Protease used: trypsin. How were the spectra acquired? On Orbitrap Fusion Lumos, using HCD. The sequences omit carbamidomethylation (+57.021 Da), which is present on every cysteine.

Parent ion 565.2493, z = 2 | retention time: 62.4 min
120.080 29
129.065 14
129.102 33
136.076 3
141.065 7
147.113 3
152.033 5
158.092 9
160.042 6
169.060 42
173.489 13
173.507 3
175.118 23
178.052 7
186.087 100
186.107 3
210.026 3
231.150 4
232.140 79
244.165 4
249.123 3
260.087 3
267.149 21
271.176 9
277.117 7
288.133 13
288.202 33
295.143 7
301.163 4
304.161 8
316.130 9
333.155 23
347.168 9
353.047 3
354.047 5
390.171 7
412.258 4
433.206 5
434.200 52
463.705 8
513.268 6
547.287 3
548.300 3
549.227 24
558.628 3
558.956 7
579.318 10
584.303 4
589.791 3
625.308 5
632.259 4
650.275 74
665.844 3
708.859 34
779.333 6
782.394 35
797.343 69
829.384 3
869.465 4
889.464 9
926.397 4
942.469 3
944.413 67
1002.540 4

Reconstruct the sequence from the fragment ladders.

Converting the precursor at m/z 565.2493 (2+) to neutral mass gives 1128.484 Da.

With water plus a proton (19.018) as the starting point, the y ladder from the C-terminus reads:
y1 175.118: +156.100 = R
y2 232.140: +57.022 = G
y3 347.168: +115.028 = perhaps D
y4 434.200: +87.032 = S
y5 549.227: +115.027 = D
y6 650.275: +101.048 = T
y7 797.343: +147.068 = F
y8 944.413: +147.070 = F
Delta (MH+ - last y): 185.08 = possibly A + N, or G + Q

b series, read from the N-terminus, starting from a proton (1.007):
b2 186.087: +185.080 = possibly A + N, or G + Q
b3 333.155: +147.068 = F

These steps get as far as [185.080]FFTDS[115.028]GR, leaving the gaps open.

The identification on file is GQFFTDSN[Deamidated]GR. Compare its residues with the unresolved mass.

185.080 = GQ (calculated 185.080)
115.028 = N[Deamidated] (calculated 115.027)
The whole peptide comes to 1128.484 Da, against 1128.484 measured.

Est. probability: 99%
Matched peaks: F immonium (120.080); a2 (158.092); b2-NH3 (169.060); y1 (175.118); b2 (186.087); y2 (232.140); internal FT (249.123); internal SN[Deamidated]G (260.087); internal FF-CO (267.149); internal FF (295.143); b3-NH3 (316.130); b3 (333.155); y3 (347.168); y7-H2O^2 (390.171); y4 (434.200); y8-H2O^2 (463.705); y5 (549.227); y6-H2O (632.259); y6 (650.275); y7-H2O (779.333); y7 (797.343); y8-H2O (926.397); y8 (944.413)